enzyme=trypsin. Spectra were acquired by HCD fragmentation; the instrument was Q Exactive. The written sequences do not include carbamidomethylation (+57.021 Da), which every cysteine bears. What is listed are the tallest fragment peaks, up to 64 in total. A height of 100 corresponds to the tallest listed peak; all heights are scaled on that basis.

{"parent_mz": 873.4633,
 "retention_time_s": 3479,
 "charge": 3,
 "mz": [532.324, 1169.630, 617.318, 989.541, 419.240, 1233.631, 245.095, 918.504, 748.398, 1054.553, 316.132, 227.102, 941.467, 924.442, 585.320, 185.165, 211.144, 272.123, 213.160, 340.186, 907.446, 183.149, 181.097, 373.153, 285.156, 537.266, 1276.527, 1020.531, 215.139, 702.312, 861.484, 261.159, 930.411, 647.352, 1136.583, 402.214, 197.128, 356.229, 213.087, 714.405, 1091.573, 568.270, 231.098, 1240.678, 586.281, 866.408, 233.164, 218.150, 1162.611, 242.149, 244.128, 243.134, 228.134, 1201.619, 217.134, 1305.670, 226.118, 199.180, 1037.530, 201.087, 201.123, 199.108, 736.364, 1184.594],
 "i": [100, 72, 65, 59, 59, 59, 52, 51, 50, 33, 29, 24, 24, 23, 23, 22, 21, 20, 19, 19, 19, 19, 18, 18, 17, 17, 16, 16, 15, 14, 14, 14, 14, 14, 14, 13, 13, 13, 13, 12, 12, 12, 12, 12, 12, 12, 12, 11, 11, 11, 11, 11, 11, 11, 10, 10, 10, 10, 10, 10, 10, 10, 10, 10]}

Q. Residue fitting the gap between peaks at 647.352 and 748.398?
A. The interval measures 101.046 and matches threonine (T), residue mass 101.048.

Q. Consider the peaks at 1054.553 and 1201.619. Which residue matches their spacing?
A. Gap of 147.066 observed, consistent with residue mass 147.068 for phenylalanine (F).

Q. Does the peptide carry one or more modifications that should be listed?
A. Yes - oxidation on M15.

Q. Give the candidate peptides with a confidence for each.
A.
1. IGNVTLDNNIFLAPM[Oxidation]AGITDIPFR [99%]

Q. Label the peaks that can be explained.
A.
419.240: y3
532.324: y4
647.352: y5
748.398: y6
861.484: y7
918.504: y8
989.541: y9
1136.583: y10
1233.631: y11
617.318: y11^2
285.156: b3
941.467: b9
1054.553: b10
1201.619: b11
402.214: y3-NH3
1169.630: y11-CH4SO
585.320: y11-CH4SO^2
924.442: b9-NH3
1037.530: b10-NH3
1184.594: b11-NH3
183.149: internal IP-CO
197.128: internal TL-H2O
201.123: internal VT
211.144: internal IP
215.139: internal TL
228.134: internal NI
233.164: internal IF-CO
242.149: internal AGI
245.095: internal PM[Oxidation]
261.159: internal IF
316.132: internal APM[Oxidation]
373.153: internal PM[Oxidation]AG

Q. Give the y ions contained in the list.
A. y3, y4, y5, y6, y7, y8, y9, y10 and y11.

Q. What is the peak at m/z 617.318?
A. m/z 617.318 = y11^2; the last 11 residues (PMAGITDIPFR), charge 2+.

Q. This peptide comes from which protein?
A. tRNA-dihydrouridine synthase (Cthe_2685, A3DIV5, Acetivibrio thermocellus), residues 3 to 26.